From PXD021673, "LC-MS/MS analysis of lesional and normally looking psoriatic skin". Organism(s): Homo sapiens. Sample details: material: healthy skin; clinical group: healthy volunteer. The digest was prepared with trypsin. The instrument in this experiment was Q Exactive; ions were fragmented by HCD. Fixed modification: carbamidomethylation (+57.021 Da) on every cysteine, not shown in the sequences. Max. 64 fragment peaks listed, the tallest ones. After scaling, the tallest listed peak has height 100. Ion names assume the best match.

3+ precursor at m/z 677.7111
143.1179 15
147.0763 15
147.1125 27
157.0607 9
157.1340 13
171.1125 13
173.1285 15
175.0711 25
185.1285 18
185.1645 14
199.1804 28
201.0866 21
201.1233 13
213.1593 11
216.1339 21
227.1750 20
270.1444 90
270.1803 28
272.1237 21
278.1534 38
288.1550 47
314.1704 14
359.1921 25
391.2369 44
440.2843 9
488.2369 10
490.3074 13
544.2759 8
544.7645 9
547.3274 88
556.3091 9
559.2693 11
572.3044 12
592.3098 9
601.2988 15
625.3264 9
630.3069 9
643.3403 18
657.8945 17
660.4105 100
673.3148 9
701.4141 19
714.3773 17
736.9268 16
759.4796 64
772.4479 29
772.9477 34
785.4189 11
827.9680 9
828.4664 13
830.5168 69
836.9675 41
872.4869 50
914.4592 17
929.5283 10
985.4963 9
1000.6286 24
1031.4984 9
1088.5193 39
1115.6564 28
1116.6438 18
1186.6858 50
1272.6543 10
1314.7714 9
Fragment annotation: 147.11: y1 +K | 278.15: y2 +M | 391.24: y3 +L | 490.31: y4 +V | 547.33: y5 +G | 660.41: y6 +I | 759.48: y7 +V | 830.52: y8 +A | 1000.63: y10 +GL | 1115.66: y11 +D | 1186.69: y12 +A | 1314.77: y13 +K | 657.89: y13 2+ | 701.41: y14 2+ +S | 736.93: y15 2+ +A | 772.45: y16 2+ +A | 836.97: y17 2+ +E | 872.49: y18 2+ +A | 175.07: b2 +SS | 288.16: b3 +L | 359.19: b4 +A | 488.24: b5 +E | 559.27: b6 +A | 630.31: b7 +A | 1031.50: b11 | 1088.52: b12 +G | 544.76: b12 2+ | 827.97: y17-H2O 2+ | 157.06: b2-H2O | 270.14: b3-H2O | 147.08: a2 | 143.12: GL-CO internal | 157.13: LA-CO internal | 171.11: GL internal | 173.13: SL-CO internal | 185.13: LA internal | 185.16: VI-CO internal | 201.09: AE internal | 201.12: SL internal | 213.16: VI internal | 216.13: SK internal | 270.18: VIG internal | 272.12: AEA internal | 314.17: LAE internal | 772.95: y16 2+ isotope | 828.47: y17-H2O 2+ isotope
Sequence: SSLAEAASKADGLAVIGVLMK
Posterior probability: 99%
Not ruled out: nothing close
Modifications: none
Calculated mass: 2030.1082 Da
Source protein: Carbonic anhydrase 1 (CA1, P00915)
Species: Homo sapiens
Cleavage: one end was not made by the enzyme
Order not fixed by the main ion series: none